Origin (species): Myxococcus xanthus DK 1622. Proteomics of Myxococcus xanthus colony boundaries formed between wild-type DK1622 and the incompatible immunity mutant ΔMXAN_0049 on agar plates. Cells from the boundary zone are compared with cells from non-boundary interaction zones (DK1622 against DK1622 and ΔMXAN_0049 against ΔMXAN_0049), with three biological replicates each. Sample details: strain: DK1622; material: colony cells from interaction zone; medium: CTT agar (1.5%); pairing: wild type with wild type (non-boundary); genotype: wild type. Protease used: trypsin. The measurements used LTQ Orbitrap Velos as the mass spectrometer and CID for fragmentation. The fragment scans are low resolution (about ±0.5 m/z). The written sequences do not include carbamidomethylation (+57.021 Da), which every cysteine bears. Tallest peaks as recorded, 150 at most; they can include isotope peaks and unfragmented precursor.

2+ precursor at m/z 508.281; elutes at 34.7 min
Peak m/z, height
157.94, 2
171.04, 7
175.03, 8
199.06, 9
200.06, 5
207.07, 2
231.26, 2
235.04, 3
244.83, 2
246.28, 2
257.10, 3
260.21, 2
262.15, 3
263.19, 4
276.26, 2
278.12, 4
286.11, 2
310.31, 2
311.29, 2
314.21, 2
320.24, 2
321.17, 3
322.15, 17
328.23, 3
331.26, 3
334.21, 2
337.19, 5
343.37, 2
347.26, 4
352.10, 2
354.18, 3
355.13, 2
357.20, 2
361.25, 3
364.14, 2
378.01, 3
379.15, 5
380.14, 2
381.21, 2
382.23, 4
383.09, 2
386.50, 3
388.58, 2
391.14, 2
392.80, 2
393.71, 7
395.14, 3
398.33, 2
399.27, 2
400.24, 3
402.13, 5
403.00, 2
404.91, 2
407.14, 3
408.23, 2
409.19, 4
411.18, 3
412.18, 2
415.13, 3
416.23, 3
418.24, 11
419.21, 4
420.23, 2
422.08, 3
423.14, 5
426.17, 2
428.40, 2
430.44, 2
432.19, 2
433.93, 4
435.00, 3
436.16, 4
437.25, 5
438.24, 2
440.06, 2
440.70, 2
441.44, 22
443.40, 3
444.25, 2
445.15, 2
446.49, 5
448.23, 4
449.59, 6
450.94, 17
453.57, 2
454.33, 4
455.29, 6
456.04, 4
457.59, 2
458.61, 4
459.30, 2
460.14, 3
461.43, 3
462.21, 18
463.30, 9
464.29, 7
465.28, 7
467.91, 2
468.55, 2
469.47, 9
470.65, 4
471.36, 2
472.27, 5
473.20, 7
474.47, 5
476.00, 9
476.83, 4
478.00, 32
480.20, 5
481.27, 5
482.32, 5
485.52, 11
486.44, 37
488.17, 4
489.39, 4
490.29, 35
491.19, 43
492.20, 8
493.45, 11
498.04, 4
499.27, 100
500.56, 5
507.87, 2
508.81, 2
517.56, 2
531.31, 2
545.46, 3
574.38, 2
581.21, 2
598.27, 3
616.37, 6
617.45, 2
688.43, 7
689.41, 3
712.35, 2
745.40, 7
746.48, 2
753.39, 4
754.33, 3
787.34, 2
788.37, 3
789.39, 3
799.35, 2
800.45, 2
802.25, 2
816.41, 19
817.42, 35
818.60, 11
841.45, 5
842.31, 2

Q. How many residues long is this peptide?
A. 10 residues in total.

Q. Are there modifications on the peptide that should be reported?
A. Negative.

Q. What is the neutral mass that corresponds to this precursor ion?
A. 1014.547 Da, where the mass equals 2 times (m/z − 1.00728).

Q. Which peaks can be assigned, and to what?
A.
817.42: y8
418.24: y4
818.60: y8 isotope
199.06: b2
175.03: y1
841.45: b9
347.26: y3
419.21: y4 isotope
598.27: b6
328.23: b3
842.31: b9 isotope
357.20: a4

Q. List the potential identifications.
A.
* VVEGNVAATR (90%)
* AKAEAELQR (5%)
Different peptides fit this precursor.

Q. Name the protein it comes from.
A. FHA domain-containing protein (MXAN_0883, Q1DDX9), residues 96 to 105.

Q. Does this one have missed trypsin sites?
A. It has none.

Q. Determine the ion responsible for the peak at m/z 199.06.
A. The peak at m/z 199.06 is b2: the first 2 residues (VV), charge 1+.

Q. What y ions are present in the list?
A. y1, y3, y4 and y8.